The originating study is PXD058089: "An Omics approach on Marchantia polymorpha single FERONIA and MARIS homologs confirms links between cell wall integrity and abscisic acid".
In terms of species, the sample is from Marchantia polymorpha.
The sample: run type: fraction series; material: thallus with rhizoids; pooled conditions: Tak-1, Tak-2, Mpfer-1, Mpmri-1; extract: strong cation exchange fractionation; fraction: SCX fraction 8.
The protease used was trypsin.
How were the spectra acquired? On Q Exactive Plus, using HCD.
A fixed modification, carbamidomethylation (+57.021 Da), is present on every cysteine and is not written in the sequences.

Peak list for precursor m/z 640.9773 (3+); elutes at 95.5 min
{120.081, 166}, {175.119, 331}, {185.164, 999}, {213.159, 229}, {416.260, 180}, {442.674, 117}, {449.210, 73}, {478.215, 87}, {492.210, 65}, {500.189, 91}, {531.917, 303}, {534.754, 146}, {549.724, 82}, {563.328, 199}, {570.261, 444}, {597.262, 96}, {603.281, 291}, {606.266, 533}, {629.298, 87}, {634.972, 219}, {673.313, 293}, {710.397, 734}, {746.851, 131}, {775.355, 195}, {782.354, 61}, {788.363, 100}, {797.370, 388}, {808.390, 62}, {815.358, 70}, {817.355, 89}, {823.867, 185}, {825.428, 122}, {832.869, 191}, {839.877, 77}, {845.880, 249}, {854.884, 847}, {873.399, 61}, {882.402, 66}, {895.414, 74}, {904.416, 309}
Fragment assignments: nothing assigned
Best hit: no confident match
Observed mass: 1919.910 Da